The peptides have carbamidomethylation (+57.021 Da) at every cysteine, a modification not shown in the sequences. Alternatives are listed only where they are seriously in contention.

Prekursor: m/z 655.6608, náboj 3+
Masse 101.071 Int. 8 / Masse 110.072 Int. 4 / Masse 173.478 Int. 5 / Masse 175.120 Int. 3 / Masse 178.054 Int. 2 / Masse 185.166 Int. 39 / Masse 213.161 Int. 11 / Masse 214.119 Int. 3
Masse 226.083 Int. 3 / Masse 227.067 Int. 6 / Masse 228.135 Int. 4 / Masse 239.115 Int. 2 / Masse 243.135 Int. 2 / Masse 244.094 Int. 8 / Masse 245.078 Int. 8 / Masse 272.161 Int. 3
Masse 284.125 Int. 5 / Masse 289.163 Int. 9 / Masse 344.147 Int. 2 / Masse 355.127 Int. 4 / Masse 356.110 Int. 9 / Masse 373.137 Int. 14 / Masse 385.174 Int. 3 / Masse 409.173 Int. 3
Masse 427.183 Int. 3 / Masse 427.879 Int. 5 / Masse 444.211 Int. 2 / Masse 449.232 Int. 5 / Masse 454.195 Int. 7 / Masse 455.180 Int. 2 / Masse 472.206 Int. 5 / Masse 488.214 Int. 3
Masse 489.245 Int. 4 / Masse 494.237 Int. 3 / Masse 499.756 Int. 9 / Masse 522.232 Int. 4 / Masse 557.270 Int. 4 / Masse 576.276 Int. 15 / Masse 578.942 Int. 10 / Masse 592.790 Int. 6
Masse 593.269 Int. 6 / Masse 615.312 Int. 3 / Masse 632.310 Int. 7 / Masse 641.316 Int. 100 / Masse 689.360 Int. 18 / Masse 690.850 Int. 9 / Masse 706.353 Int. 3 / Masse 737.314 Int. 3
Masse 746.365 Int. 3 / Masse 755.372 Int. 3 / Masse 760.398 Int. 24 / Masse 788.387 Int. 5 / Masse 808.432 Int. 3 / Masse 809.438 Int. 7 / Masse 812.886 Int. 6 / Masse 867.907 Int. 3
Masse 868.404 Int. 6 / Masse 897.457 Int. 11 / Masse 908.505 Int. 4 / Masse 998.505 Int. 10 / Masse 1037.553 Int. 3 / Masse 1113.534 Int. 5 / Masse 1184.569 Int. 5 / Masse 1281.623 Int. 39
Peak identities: 175.120: y1 +R, 289.163: y2 +N, 489.245: y4 +AE, 576.276: y5 +S, 689.360: y6 +L, 760.398: y7 +A, 897.457: y8 +H, 449.232: y8++, 998.505: y9 +T, 499.756: y9++, 1113.534: y10 +D, 557.270: y10++, 1184.569: y11 +A, 592.790: y11++, 1281.623: y12 +P, 641.316: y12++, 690.850: y13++ +V, 755.372: y14++ +E, 812.886: y15++ +D, 213.161: b2 +LV, 632.310: y12-H2O++, 746.365: y14-H2O++, 867.907: y16-H2O++, 868.404: y16-NH3++, 185.166: a2, 227.067: internal-DE-H2O, 228.135: internal-VQ, 239.115: internal-TH, 244.094: internal-QD, 245.078: internal-DE, 272.161: internal-ALS, 284.125: internal-PAD, 344.147: internal-DEV, 355.127: internal-QDE-H2O, 373.137: internal-QDE, 385.174: internal-PADT, 472.206: internal-VQDE, 522.232: internal-PADTH, 593.269: internal-PADTHA, 101.071: imm(Q), 110.072: imm(H)
Suggested sequence: LVQDEVPADTHALSAENR (99%)
Modified residues: none
Elemental formula: C82H133N25O31
Backbone bonds with an ion: 15 of 17
Order not fixed by the main ion series: L1-V2, A15-E16

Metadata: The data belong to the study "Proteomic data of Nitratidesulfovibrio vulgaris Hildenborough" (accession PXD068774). The sample was obtained from Nitratidesulfovibrio vulgaris str. Hildenborough. The sample: strain: Hildenborough DSM 644; material: whole cell pellet; treatment: no sulfamethoxazole; dose: 0 µM; medium: hydrogen, acetate, sulfate; time: day 31, late stationary phase; extract: tryptic digest of crude extract. The peptides come from proteins digested with trypsin. The instrument was Orbitrap Fusion, and the fragmentation method was HCD.